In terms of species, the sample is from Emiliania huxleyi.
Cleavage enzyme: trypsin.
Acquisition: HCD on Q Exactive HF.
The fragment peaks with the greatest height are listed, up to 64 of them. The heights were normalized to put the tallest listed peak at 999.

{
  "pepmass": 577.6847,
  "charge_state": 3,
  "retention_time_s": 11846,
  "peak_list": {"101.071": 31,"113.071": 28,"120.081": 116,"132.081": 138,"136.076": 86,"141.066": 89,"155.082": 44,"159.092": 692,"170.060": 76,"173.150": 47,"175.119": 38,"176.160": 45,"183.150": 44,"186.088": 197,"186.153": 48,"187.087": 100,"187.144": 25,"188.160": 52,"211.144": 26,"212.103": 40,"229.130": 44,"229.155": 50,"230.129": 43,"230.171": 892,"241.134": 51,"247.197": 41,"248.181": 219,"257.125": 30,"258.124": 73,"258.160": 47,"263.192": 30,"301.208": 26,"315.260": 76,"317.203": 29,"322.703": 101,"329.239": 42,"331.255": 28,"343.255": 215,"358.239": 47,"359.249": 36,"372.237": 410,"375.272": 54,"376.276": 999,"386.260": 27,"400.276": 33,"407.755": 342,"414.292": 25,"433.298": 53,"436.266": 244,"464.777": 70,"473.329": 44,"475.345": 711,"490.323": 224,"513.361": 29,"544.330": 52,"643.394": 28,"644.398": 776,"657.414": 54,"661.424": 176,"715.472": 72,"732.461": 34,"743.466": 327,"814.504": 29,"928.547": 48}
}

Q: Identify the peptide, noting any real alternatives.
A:
1. (+229.16)-IFPGVAGGAAWVK(+229.16) (0.99)

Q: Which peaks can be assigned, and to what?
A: Imm-F = 120.081, int PG = 155.082, Imm-W = 159.092, int AGG = 186.088, int AW-28 = 230.129, cleaved tag = 230.171, int AGGA = 257.125, int AW = 258.124, a1 = 315.260, y3-17(2+) = 322.703, b1 = 343.255, y1-17 = 359.249, y1 = 376.276, y2 = 475.345, b2 = 490.323, y9(2+) = 544.330, b4 = 644.398, y3 = 661.424, a5 = 715.472, y4 = 732.461, b5 = 743.466, b6 = 814.504, b8 = 928.547